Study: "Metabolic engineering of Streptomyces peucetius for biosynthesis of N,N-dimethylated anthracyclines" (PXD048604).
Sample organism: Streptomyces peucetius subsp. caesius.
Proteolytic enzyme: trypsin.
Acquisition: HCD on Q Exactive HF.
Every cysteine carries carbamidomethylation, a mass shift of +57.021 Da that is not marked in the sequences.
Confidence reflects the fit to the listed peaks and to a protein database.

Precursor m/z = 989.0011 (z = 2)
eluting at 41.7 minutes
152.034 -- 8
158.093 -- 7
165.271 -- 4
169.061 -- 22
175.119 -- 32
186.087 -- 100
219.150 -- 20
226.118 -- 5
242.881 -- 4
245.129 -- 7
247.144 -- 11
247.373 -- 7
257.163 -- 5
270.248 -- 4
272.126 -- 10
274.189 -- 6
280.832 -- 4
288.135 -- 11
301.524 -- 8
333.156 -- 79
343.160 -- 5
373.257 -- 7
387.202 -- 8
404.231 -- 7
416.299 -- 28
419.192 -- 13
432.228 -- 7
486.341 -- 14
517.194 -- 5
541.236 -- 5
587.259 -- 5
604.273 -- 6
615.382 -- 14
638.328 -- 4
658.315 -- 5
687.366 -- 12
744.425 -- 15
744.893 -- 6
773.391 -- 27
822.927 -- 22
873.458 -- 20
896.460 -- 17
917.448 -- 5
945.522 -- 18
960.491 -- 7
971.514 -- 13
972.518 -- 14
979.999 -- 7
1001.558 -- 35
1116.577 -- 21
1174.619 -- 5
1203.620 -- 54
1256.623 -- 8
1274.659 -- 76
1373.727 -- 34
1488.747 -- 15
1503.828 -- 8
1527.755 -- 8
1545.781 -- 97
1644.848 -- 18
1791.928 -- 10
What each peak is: a2 158.093; b2-NH3 169.061; y1 175.119; b2 186.087; internal FV-CO 219.150; internal FV 247.144; y2-NH3 257.163; internal VGD 272.126; y2 274.189; b3 333.156; internal GDVA 343.160; y3 373.257; a4 404.231; internal FVGD 419.192; b4 432.228; y4 486.341; b6 604.273; y5 615.382; y12++ 687.366; y6 744.425; y14++ 773.391; y15++ 822.927; y16++ 896.460; y17++ 960.491; precursor-H2O++ 979.999; y8 1001.558; y10 1203.620; y11 1274.659; y12 1373.727; y13 1488.747; y14-H2O 1527.755; y14 1545.781; y15 1644.848; y16 1791.928
Proposed peptide: GQFVGDVASDKEEELVVR
Est. probability: 0.99
Theoretical neutral mass: 1975.9851 Da
Precursor error: +1.3 ppm
Share of listed intensity explained: 78%
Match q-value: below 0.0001
Neutral mass: 1975.988 Da
Order not shown by the fragments: S9-D10, K11-E12